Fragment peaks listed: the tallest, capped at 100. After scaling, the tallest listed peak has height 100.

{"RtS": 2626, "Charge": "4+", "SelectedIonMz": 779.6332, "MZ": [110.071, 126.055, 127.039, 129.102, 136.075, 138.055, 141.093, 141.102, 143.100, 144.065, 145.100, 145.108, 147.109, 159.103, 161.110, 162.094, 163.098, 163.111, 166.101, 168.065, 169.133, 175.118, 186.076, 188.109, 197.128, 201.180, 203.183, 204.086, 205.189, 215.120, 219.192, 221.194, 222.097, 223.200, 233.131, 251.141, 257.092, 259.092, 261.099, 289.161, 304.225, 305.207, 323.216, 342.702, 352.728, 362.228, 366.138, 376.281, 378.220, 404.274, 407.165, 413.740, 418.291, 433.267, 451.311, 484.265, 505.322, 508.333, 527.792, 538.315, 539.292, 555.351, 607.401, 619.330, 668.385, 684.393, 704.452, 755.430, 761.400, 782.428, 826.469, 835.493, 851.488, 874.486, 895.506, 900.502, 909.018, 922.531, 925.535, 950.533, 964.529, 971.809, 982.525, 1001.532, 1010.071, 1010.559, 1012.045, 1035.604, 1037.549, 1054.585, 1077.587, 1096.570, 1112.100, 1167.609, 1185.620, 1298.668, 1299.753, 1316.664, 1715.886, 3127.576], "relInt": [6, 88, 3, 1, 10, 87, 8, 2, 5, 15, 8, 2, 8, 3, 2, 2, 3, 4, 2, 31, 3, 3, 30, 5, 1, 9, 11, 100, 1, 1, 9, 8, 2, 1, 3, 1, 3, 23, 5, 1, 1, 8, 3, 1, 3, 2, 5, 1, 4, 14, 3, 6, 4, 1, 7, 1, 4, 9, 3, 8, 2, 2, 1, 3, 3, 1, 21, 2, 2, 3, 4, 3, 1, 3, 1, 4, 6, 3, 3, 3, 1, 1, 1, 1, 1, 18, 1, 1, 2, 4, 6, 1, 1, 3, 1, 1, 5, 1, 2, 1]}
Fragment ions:
m/z 204.086: ox HexNAc
m/z 138.055: ox HexNAc fragment
m/z 168.065: ox HexNAc-2H2O
m/z 186.076: ox HexNAc-H2O
m/z 704.452: y_4+
m/z 1010.559: Y1++
m/z 144.065: ox HexNAc fragment
m/z 404.274: b_1+
m/z 136.075: imm Y
m/z 508.333: y_2+
m/z 305.207: tag ion
m/z 451.311: y_1+
m/z 909.018: Y0++
m/z 366.138: ox HexHexNAc
m/z 505.322: b_2+
m/z 782.428: b_4+
m/z 835.493: y_5+
m/z 169.133: int. PV-CO
m/z 922.531: y_6+
m/z 352.728: y_4++
m/z 668.385: b_3+
m/z 1112.100: Y2++
m/z 895.506: b_5+
m/z 607.401: y_3+
m/z 964.529: b_6-H2O+
m/z 197.128: int. PV
m/z 376.281: a_1+
m/z 1035.604: y_7+
Peptide call: [+304.2054]-VTYN[+1298.4760]LSMPVGK[+304.2054] (fairly high, 90%)
Elemental formula: C118[13C]14H219N23[15N]2O57S; Neutral mass: 3114.504 Da

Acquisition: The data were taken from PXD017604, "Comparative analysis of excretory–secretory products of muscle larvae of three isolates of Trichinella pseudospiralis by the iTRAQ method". The sample derives from Trichinella pseudospiralis. Conditions of this sample: material: excretory-secretory products of muscle larvae; time: muscle larva stage; isolates mixed: USA, Australia, Russia (2 channels each). Cleavage enzyme: trypsin. MS instrument: Q Exactive.